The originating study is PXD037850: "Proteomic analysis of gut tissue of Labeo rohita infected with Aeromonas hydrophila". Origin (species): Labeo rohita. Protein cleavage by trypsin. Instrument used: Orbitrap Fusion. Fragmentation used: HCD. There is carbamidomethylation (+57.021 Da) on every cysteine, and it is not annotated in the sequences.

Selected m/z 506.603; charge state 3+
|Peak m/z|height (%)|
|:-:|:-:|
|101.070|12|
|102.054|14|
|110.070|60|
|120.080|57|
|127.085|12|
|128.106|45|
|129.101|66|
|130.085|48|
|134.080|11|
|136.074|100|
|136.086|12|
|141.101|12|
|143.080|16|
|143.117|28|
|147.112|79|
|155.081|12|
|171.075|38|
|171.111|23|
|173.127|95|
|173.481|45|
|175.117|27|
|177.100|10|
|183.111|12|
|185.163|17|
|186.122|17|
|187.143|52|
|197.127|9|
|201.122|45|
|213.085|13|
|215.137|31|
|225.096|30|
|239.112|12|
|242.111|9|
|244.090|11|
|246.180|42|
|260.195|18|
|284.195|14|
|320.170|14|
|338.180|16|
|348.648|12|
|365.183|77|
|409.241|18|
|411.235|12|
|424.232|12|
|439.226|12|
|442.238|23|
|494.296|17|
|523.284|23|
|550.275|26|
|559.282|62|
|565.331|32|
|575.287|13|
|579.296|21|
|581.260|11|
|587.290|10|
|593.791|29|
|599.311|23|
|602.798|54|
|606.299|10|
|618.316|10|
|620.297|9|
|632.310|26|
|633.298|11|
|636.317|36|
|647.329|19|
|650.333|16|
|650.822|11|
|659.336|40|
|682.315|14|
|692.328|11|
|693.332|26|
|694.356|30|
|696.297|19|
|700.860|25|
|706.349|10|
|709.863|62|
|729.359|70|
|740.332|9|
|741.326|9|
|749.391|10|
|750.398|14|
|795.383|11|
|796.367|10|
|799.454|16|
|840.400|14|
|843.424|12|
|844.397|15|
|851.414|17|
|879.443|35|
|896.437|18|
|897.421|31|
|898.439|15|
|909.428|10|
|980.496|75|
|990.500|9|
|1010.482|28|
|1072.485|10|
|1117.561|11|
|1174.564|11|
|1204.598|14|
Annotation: 147.112 y1 +K, 246.180 y2 +V, 409.241 y3 +Y, 523.284 y4 +N, 879.443 y7 +ENI, 980.496 y8 +T, 1117.561 y9 +H, 559.282 y9^2+, 1204.598 y10 +S, 602.798 y10^2+, 659.336 y11^2+ +L, 709.863 y12^2+ +T, 201.122 b2 +VT, 129.101 y1-H2O, 130.085 y1-NH3, 550.275 y9-H2O^2+, 593.791 y10-H2O^2+, 650.333 y11-H2O^2+, 650.822 y11-NH3^2+, 700.860 y12-H2O^2+, 183.111 b2-H2O, 173.127 a2, 320.170 int(LSH-H2O), 338.180 int(LSH), 439.226 int(TLSH), 102.054 immonium E, 110.070 immonium H, 136.074 immonium Y
Suggested sequence: VTLSHTENINYVK
Posterior probability: 99%
Other possibilities: none in contention
PTMs: none
Formula: C67H108N18O22
Protein match: Integrin alpha-1 (ROHU_024312, A0A498MJY7)
Species: Labeo rohita
Measured neutral mass: 1516.787 Da
Residues the ladder does not order: E7-I9